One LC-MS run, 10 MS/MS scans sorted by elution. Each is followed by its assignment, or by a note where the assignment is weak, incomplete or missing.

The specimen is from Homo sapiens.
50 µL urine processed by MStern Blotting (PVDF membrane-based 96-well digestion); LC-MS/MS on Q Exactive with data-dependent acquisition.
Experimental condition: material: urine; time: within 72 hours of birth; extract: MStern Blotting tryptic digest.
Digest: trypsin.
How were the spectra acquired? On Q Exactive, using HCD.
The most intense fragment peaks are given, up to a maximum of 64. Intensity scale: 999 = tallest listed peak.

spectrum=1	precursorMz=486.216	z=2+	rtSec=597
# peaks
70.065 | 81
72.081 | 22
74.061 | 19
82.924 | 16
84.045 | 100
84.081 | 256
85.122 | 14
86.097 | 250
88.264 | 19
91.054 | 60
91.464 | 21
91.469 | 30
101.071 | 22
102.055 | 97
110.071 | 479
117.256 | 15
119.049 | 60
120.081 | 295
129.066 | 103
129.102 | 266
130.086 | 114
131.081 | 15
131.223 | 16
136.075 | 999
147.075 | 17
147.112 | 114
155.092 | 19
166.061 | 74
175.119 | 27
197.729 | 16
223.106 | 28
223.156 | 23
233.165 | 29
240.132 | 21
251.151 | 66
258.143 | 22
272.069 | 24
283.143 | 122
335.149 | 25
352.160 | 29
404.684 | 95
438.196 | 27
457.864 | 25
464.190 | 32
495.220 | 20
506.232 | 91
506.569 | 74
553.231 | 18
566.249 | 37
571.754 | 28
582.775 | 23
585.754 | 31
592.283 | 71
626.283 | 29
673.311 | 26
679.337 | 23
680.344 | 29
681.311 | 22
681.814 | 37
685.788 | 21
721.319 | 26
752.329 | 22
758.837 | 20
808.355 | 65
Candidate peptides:
1. YSEKEC[Carbamidomethyl]R, probability 0.90
Modified residues: carbamidomethylation on C6 | Molecular formula: C39H62N12O15S | Theoretical neutral mass: 970.4178 Da | Cleavages seen: 6 of 6 | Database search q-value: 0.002 | Protein match: Protein AMBP (AMBP, P02760) | Peptide ends: one end was not made by the enzyme
Fragment ions:
Imm-Y	136.08
Imm-K-NH3	84.08
Imm-E-H2O	84.05
Imm-E	102.06
y6^2+	404.68
y4	592.28
y6	808.36
y3	464.19
y5-H2O^2+	352.16
a2	223.11
y1	175.12
y5	721.32
y2	335.15

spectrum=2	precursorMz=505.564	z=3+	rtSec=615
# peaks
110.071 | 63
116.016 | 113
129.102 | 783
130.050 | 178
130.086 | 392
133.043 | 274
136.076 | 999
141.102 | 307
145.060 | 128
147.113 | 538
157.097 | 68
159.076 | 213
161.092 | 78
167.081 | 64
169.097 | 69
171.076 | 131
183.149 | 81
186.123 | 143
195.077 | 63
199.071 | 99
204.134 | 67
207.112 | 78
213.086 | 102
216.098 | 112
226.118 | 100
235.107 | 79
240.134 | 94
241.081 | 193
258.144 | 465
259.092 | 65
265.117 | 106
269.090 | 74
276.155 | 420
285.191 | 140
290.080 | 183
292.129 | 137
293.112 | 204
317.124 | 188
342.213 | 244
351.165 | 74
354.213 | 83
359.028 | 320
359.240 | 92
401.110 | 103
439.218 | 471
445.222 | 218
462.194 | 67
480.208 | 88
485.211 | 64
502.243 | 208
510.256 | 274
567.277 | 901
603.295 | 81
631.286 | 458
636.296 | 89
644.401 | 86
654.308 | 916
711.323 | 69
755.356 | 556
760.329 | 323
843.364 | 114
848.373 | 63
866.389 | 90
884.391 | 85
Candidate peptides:
1. K[Carbamidomethyl]GVC[Carbamidomethyl]EETSGAYEK, probability 0.35
2. KGVC[Carbamidomethyl]E[Carbamidomethyl]ETSGAYEK, probability 0.35
These differ only in where the modification sits.
Fragment ions (best match):
Imm-Y	136.08
y6	654.31
y5	567.28
y1-H2O	129.10
y7	755.36
y1	147.11
y3	439.22
y2-H2O	258.14
b5	631.29
y2	276.16
y1-NH3	130.09
b6	760.33
Imm-C(cam)	133.04
y4	510.26
b3	342.21
b4	502.24
YE internal	293.11
EE-H2O internal	241.08
C[Carbamidomethyl]E internal	290.08
GAY internal	292.13
SG internal	145.06
b7-H2O	843.36
SGA internal	216.10
YE-CO internal	265.12
b2-NH3	226.12
y8-H2O	866.39
y6-H2O	636.30
y8	884.39
a5	603.30
AY internal	235.11
AY-CO internal	207.11
GV internal	157.10
EE internal	259.09
b4-NH3	485.21

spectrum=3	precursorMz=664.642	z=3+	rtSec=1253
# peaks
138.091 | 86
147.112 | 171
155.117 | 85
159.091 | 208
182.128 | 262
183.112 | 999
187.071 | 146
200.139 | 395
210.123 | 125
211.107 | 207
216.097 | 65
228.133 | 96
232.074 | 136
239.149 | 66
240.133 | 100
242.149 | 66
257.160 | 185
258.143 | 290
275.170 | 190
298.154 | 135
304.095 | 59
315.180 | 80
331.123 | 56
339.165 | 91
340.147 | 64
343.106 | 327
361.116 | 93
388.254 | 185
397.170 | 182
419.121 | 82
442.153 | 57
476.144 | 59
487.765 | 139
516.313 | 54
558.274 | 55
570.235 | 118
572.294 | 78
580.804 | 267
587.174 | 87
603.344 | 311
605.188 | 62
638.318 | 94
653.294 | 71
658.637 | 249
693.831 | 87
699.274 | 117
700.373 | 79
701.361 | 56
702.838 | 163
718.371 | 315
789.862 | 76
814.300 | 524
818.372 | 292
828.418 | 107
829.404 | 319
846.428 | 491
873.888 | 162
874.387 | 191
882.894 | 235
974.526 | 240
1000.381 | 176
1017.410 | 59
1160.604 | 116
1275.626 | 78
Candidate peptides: unknown

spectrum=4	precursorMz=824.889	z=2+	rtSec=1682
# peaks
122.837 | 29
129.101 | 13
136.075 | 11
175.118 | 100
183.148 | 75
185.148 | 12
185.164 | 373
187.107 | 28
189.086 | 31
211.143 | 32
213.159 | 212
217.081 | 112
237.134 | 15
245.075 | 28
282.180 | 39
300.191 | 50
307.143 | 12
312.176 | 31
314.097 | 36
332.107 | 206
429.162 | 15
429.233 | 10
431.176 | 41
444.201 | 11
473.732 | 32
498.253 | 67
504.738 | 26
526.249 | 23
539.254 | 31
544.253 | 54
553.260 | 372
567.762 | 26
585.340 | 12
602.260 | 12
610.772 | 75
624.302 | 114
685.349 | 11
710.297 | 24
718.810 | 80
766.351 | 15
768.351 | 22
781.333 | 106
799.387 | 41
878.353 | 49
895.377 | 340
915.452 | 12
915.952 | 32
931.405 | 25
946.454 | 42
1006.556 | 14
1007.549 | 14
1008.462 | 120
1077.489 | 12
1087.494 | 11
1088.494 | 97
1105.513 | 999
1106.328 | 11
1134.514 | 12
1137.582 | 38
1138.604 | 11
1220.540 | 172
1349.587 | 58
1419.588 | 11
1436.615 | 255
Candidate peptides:
1. LVSEDPIND[Dehydrated]GEWHR, probability 0.75
2. LVSEDPINDGE[Dehydrated]WHR, probability 0.15
These differ only in where the modification sits.
Protein match: Basement membrane-specific heparan sulfate proteoglycan core protein (HSPG2, P98160)
Fragment ions (best match):
y9	1105.51
a2	185.16
y9^2+	553.26
y7	895.38
y12	1436.62
b2	213.16
SED internal	332.11
y10	1220.54
y8	1008.46
SE internal	217.08
y6	781.33
y1	175.12
y9-NH3	1088.49
y12^2+	718.81
PI-CO internal	183.15
y10^2+	610.77
y3	498.25
y11	1349.59
b3	300.19
y7-NH3	878.35
VSED internal	431.18
b3-H2O	282.18
SED-H2O internal	314.10
PI internal	211.14
y2	312.18
SE-CO internal	189.09
ED internal	245.08
VS internal	187.11
y8^2+	504.74
y12-NH3^2+	710.30
b5-H2O	526.25
y13^2+	768.35
SEDP internal	429.16
y10-NH3^2+	602.26
y9-H2O	1087.49
y12-NH3	1419.59
b4	429.23

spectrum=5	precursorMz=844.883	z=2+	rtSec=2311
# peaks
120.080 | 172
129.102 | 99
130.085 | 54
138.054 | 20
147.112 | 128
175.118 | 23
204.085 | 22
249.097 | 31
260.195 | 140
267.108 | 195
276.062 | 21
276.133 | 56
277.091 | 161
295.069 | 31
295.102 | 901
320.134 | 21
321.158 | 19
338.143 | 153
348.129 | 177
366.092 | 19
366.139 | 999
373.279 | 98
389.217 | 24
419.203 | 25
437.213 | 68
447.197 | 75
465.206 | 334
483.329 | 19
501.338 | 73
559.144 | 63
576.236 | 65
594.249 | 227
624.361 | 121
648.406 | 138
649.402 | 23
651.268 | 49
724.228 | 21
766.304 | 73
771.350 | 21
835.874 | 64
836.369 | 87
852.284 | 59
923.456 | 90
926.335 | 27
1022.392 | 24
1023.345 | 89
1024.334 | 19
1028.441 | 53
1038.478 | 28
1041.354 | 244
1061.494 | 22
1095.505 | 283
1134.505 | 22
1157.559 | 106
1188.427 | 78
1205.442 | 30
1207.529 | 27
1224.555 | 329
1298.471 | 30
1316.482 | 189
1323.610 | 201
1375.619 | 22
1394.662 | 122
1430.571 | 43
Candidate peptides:
1. [Formyl]-EHAVEGDC[Carbamidomethyl]DFQLLK, probability 0.85
Modified residues: formylation on the N-terminus and carbamidomethylation on C8 | Molecular formula: C72H109N19O26S | Theoretical neutral mass: 1687.7512 Da | Cleavages seen: 12 of 13 | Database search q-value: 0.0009 | Protein match: Alpha-2-HS-glycoprotein (AHSG, P02765)
Fragment ions:
b3	366.14
b2	295.10
b4	465.21
y10	1224.56
y9	1095.51
b9	1041.35
b5	594.25
y11	1323.61
a2	267.11
b11	1316.48
b3-H2O	348.13
Imm-F	120.08
b2-H2O	277.09
a3	338.14
y2	260.20
y5	648.41
y1	147.11
y12	1394.66
y1-H2O	129.10
y3	373.28
y7	923.46
b9-H2O	1023.35
parent-NH3^2+	836.37
b10	1188.43
b4-H2O	447.20
y4	501.34
b7	766.30
a4	437.21
b5-H2O	576.24
parent-H2O^2+	835.87
FQ internal	276.13
y1-NH3	130.09
b6	651.27
b11-H2O	1298.47
y8	1038.48
b8	926.34
y10-NH3	1207.53
FQL internal	389.22
DC[Carbamidomethyl] internal	276.06
y4-H2O	483.33

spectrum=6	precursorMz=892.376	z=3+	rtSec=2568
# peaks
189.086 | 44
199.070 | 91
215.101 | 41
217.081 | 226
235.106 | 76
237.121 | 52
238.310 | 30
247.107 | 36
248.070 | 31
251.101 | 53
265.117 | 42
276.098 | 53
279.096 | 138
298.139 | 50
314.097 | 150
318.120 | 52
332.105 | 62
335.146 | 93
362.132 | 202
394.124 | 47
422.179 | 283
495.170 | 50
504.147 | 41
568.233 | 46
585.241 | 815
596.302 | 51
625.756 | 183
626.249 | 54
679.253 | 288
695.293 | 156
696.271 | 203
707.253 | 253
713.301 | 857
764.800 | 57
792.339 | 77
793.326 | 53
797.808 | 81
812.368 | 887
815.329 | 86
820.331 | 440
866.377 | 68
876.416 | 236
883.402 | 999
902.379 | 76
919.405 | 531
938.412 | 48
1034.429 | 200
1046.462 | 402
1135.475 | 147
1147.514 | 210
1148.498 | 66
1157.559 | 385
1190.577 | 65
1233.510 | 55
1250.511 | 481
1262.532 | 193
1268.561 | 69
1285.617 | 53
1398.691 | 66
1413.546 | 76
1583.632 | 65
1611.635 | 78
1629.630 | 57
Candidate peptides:
1. GND[Dehydrated]DHWIVDTDYDTYAVQYSC[Carbamidomethyl]R, probability 0.45
2. GNDD[Dehydrated]HWIVDTDYDTYAVQYSC[Carbamidomethyl]R, probability 0.45
These differ only in where the modification sits.
Protein match: Retinol-binding protein 4 (RBP4, P02753)
Fragment ions (best match):
y7	883.40
y6	812.37
y5	713.30
y4	585.24
b8	919.41
b11	1250.51
b7	820.33
y8	1046.46
a6	679.25
y3	422.18
b6	707.25
DT internal	217.08
y9	1147.51
y5-NH3	696.27
b9	1034.43
y10	1262.53
b11^2+	625.76
y5-H2O	695.29
DTD-H2O internal	314.10
b10	1135.48
DY internal	279.10
y2	335.15
DT-H2O internal	199.07
b14^2+	815.33
b14-H2O	1611.64
a7	792.34
b12	1413.55
b8-NH3	902.38
YA internal	235.11
y7-NH3	866.38
DTD internal	332.11
b14	1629.63
b13^2+	764.80
YS internal	251.10
TY-CO internal	237.12
y2-NH3	318.12
DTDY internal	495.17
DYD internal	394.12
b10^2+	568.23
DT-CO internal	189.09
TY internal	265.12
b5-NH3	504.15
VD internal	215.10
TY-H2O internal	247.11
SC[Carbamidomethyl] internal	248.07

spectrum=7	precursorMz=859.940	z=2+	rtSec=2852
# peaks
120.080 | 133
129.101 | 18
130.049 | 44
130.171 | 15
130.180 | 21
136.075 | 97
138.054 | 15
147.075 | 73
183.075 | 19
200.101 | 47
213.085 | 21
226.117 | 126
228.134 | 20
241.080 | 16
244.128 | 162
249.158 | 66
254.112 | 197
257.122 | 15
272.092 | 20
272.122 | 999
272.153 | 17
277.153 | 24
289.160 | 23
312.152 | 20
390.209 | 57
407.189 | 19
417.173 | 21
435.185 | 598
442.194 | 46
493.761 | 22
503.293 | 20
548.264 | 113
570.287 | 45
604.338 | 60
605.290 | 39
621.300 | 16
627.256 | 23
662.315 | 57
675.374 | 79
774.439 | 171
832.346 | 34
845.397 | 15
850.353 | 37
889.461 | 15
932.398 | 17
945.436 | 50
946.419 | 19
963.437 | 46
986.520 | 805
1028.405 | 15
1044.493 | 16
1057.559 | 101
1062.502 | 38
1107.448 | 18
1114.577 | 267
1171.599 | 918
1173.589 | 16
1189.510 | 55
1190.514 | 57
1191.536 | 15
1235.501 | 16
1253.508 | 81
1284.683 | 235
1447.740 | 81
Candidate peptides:
1. [Formyl]-GSVYIGGAPDVATLTGGR, probability 0.80
2. GS[Formyl]VYIGGAPDVATLTGGR, probability 0.05
These differ only in where the modification sits.
Protein match: Basement membrane-specific heparan sulfate proteoglycan core protein (HSPG2, P98160)
Fragment ions (best match):
b3	272.12
y13	1171.60
y10	986.52
b4	435.19
y12	1114.58
y14	1284.68
b3-H2O	254.11
y8	774.44
a3	244.13
GAP internal	226.12
b5	548.26
y11	1057.56
Imm-Y	136.08
y15	1447.74
y7	675.37
YI-CO internal	249.16
y6	604.34
y4	390.21
b7	662.32
b10	945.44
b6	605.29
YI internal	277.15
y3	289.16
y10^2+	493.76
PD internal	213.09
b4-H2O	417.17
IGG internal	228.13
PDV internal	312.15
y5	503.29
a4	407.19
b11	1044.49
y9	889.46

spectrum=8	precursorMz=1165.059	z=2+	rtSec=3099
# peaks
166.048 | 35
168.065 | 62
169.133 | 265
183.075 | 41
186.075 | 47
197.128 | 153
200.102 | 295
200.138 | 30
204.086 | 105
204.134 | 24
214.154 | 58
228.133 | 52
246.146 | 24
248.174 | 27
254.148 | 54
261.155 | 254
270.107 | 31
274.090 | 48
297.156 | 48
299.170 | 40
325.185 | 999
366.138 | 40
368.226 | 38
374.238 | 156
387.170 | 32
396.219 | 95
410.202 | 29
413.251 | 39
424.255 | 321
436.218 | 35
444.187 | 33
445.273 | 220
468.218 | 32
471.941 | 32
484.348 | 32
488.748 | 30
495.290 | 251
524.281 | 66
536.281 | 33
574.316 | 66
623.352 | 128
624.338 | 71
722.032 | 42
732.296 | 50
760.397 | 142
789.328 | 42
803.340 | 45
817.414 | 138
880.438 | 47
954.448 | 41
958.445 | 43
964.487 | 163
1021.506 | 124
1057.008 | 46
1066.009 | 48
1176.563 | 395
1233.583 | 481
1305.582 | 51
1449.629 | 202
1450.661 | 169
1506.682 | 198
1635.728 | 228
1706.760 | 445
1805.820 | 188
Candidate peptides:
1. AQPVQVAEGSE[Carbamidomethyl]PDGFWEALGGK, probability 0.30
2. AQPVQVAEGSEPD[Carbamidomethyl]GFWEALGGK, probability 0.25
3. AQPVQVAEGSEPDGFWE[Carbamidomethyl]ALGGK, probability 0.05
These differ only in where the modification sits.
Fragment ions (best match):
QPV internal	325.19
b12-NH3	1233.58
y16	1706.76
y11	1176.56
PVQV internal	424.26
b2	200.10
PV-CO internal	169.13
y3	261.16
PVQVA internal	495.29
y15	1635.73
y5	445.27
y14	1506.68
y17	1805.82
y9	964.49
y4	374.24
PV internal	197.13
y7	760.40
b6	623.35
b4	396.22
b5	524.28
y6	574.32
VQ internal	228.13
PDGFWE internal	732.30
b3	297.16
b9	880.44
y18-H2O^2+	958.45
b2-NH3	183.08
QVA internal	299.17
a4	368.23
PDG internal	270.11
VQ-CO internal	200.14
y2	204.13

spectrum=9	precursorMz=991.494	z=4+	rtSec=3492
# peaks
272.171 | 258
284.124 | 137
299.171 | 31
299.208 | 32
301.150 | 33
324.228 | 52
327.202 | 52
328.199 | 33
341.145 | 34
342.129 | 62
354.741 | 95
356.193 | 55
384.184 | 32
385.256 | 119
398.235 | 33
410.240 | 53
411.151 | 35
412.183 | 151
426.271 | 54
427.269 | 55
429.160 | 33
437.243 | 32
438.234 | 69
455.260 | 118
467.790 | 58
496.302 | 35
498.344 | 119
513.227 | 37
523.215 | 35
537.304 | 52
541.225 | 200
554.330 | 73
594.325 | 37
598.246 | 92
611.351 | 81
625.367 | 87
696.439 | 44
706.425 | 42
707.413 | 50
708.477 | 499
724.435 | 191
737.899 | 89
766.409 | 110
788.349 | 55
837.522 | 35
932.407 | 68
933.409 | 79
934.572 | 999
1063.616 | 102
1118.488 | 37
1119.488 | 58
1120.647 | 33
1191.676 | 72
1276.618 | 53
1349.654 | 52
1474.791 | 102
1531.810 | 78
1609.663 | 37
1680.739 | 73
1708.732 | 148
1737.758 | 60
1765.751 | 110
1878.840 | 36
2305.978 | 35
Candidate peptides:
1. VVAQGVGIPEDSIFTMADRGEC[Carbamidomethyl]VPGE[Carbamidomethyl]QEPEPILIPR, probability 0.10
2. VVAQGVGIPEDSIFTMADRGE[Carbamidomethyl]C[Carbamidomethyl]VPGEQEPEPILIPR, probability 0.10
3. VVAQGVGIPEDSIFTMAD[Carbamidomethyl]RGEC[Carbamidomethyl]VPGEQEPEPILIPR, probability 0.10
These differ only in where the modification sits.
Fragment ions (best match):
y8	934.57
y6	708.48
y2	272.17
E[Carbamidomethyl]QEP internal	541.23
b8	724.44
y3	385.26
y4	498.34
b5	455.26
y13^2+	766.41
y9	1063.62
y6^2+	354.74
PGE[Carbamidomethyl]QE internal	598.25
b7	611.35
y13	1531.81
b6	554.33
y10	1191.68
b5-NH3	438.23
PED internal	342.13
y8^2+	467.79
VAQG internal	356.19
a5	427.27
PIL internal	324.23
b6-NH3	537.30
y23^2+	1349.65
GVGI internal	327.20
b8-NH3	707.41
a8	696.44
b8-H2O	706.43
b7-NH3	594.33
y7	837.52
PGE[Carbamidomethyl] internal	341.15
b4	398.24
PEDS internal	429.16
VAQ internal	299.17

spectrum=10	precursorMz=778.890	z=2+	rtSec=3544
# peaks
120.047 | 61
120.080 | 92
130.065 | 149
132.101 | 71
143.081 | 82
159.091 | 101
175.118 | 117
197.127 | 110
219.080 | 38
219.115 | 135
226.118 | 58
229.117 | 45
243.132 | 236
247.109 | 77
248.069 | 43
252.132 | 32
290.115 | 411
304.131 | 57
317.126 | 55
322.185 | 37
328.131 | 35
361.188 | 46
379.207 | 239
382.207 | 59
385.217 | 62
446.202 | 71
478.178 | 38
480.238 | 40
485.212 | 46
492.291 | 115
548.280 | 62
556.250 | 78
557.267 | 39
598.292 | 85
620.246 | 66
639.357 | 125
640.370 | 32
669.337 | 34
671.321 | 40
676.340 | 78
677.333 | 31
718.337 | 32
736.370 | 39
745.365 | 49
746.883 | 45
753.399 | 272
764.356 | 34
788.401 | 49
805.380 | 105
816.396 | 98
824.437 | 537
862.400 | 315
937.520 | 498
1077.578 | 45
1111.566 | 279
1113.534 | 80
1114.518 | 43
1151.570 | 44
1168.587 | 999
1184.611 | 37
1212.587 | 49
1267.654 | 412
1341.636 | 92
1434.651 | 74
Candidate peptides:
1. [Carbamyl]-AAMVGM[Oxidation]LANFLGFR, probability 0.70
Fragment ions:
y7	824.44
y8	937.52
y6	753.40
y3	379.21
y5	639.36
y1	175.12
y4	492.29
Imm-F	120.08
b6-CH4SO	556.25
M[Oxidation]LAN internal	446.20
b6	620.25
VGM[Oxidation] internal	304.13
b3	317.13
parent-CH4SO^2+	746.88
y10-CH4SO	1077.58
y6-NH3	736.37
y2	322.19
b7-CH4SO	669.34